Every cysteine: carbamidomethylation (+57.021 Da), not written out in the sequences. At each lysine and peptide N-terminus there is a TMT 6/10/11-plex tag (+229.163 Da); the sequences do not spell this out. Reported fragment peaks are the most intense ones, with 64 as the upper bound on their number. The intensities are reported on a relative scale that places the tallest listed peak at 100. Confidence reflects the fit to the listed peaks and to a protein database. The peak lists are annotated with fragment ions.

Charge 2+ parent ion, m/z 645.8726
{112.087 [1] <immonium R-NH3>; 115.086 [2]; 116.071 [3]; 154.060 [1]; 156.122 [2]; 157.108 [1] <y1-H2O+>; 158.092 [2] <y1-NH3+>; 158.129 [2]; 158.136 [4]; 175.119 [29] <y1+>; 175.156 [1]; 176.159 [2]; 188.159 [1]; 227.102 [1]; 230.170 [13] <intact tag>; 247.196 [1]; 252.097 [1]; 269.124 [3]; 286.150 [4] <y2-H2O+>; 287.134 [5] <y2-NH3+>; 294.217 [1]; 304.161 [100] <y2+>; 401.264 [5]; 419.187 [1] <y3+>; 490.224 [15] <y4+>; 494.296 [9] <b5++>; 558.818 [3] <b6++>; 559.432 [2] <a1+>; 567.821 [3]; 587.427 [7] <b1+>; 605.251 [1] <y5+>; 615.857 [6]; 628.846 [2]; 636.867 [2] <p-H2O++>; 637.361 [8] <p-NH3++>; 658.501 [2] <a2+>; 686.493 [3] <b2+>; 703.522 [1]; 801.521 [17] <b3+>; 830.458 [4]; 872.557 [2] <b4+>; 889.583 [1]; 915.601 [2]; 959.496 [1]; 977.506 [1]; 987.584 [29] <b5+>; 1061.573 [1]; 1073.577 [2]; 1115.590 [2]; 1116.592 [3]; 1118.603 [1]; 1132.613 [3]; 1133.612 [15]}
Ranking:
1) KVN(deam)ADER - 0.99
Molecular formula: C49[13C]8H97N13[15N]2O18
Calculated monoisotopic mass: 1289.7345 Da
Precursor mass error: -3.0 ppm
Share of listed intensity explained: 76%
Bonds covered: 6 of 6
Residues the ladder does not order: none

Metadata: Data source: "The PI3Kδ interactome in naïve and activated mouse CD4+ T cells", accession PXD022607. In terms of species, the sample is from Mus musculus. Conditions of this sample: material: CD4+ T cell blasts; extract: streptavidin affinity purification; mixed: p110δ-AviTag vs control pull-down, unstimulated vs TCR-stimulated. Protease for the digest: trypsin. The instrument was Q Exactive Plus, and the fragmentation method was HCD.